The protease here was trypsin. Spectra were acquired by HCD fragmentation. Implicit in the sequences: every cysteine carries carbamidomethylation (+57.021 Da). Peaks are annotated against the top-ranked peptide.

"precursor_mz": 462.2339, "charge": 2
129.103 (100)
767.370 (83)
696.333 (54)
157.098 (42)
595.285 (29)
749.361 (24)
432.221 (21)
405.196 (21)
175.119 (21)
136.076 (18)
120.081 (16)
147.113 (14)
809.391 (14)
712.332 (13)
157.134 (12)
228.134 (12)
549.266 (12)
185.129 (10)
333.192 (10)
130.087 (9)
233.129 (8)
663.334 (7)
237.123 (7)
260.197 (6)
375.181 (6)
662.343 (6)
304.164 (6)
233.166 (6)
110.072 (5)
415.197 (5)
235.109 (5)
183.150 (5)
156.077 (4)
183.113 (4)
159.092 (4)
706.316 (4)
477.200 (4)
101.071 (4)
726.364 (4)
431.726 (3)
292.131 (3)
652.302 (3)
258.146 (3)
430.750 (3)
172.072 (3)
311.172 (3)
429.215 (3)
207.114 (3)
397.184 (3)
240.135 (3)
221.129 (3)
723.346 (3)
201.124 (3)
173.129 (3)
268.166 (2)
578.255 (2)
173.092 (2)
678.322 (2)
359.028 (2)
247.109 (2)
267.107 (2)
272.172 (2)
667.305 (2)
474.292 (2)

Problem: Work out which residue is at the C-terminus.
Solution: R (arginine).

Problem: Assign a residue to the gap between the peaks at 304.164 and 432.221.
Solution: The match is glutamine (Q): gap 128.057, residue mass 128.059.

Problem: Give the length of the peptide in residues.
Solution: It has 7 residues.

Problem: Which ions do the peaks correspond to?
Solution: imm(Q) = 101.071; a_1 = 129.103; imm(Y) = 136.076; b_1 = 157.098; int(AT) = 173.092; y_1 = 175.119; b_2 = 228.134; int(YQ) = 292.131; y_2 = 304.164; b_3-H2O = 311.172; y_6-H2O++ = 375.181; y_3-NH3 = 415.197; y_3 = 432.221; y_4-NH3 = 578.255; y_4 = 595.285; y_5-H2O = 678.322; y_5 = 696.333; y_6 = 767.370

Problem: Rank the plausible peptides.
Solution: [Carbamyl]-IATYQER
Confidence: 85%

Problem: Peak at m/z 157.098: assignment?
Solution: Ion b_1 is the peak at m/z 157.098: the first residue (I), charge 1+.

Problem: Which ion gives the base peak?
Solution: m/z 129.103: a_1, the first residue (I), charge 1+, minus CO.

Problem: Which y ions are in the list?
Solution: y1, y2, y3, y4, y5 and y6.